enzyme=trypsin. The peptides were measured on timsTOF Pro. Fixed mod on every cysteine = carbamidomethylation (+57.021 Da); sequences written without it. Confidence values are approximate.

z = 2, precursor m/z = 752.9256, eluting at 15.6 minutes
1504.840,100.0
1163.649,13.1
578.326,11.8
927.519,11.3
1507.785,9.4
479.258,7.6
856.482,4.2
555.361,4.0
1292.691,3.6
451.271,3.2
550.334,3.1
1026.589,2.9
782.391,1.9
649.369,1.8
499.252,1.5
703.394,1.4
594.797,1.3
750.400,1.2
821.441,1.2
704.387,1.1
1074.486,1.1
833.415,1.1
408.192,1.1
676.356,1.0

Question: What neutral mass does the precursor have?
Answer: 1503.837 Da, calculated as (m/z − 1.00728) × 2.

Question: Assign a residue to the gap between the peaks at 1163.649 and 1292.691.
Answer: The gap comes to 129.042. The residue that fits is glutamate (E), residue mass 129.043.

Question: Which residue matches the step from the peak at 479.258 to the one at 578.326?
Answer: Taking the difference yields 99.068, in agreement with valine (V), residue mass 99.068.

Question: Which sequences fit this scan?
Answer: VLEHVATAEGLPLR (99%)

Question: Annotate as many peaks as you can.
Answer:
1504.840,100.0 [precursor+]
1163.649,13.1 [y_11+]
578.326,11.8 [b_5+]
927.519,11.3 [y_9+]
1507.785,9.4 [?]
479.258,7.6 [b_4+]
856.482,4.2 [y_8+]
555.361,4.0 [y_5+]
1292.691,3.6 [y_12+]
451.271,3.2 [?]
550.334,3.1 [a_5+]
1026.589,2.9 [y_10+]
782.391,1.9 [?]
649.369,1.8 [b_6+]
499.252,1.5 [?]
703.394,1.4 [y_13++]
594.797,1.3 [?]
750.400,1.2 [b_7+]
821.441,1.2 [b_8+]
704.387,1.1 [?]
1074.486,1.1 [?]
833.415,1.1 [?]
408.192,1.1 [?]
676.356,1.0 [?]

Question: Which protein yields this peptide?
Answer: S-adenosylmethionine:tRNA ribosyltransferase-isomerase (queA, B2UQ15), residues 246 to 259.

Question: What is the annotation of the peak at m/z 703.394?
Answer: Peak m/z 703.394 -> y_13++: the last 13 residues (LEHVATAEGLPLR), charge 2+.

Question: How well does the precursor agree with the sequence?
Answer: The calculated m/z is 752.9277, so the error is -2.8 ppm.

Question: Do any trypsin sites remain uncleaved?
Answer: None present.